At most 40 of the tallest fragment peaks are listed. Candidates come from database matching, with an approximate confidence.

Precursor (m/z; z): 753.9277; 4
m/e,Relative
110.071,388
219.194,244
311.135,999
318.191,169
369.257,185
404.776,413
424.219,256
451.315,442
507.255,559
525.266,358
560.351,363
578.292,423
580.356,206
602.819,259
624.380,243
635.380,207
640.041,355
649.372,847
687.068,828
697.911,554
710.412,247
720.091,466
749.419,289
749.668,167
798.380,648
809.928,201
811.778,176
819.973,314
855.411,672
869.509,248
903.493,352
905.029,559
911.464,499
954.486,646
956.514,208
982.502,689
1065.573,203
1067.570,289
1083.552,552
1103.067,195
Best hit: [+304.2054]-K[+304.2054]APVDQFPFVAHLVC[+57.0215]DEK[+304.2054]
How sure: 99%
Modifications: an iTRAQ 8-plex tag on the N-terminus, an iTRAQ 8-plex tag on K1, carbamidomethylation on C15 and an iTRAQ 8-plex tag on K18; Monoisotopic mass: 3011.6671 Da; Precursor mass error: +4.8 ppm; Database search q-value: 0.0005; Species: Phaeodactylum tricornutum; Residues whose order the peaks leave open: P3-D5, P8-F9, C15-D16
Marked peaks:
451.315	y1
580.356	y2
855.411	y4
954.486	y5
1067.570	y6
602.819	y7++
809.928	y11++
1103.067	y16++
369.257	b1++
404.776	b2++
560.351	b5++
624.380	b6++
697.911	b7++
819.973	b9++
869.509	b10++
905.029	b11++
649.372	b12+++
687.068	b13+++
720.091	b14+++
811.778	b16+++
749.419	parent-H2O++++
749.668	parent-NH3++++
110.071	imm(H)

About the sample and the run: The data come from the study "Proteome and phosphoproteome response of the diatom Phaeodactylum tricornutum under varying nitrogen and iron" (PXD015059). The sample originates from Phaeodactylum tricornutum. Recorded for this sample: material: cells. Digest: trypsin. Spectra from LTQ Orbitrap Velos.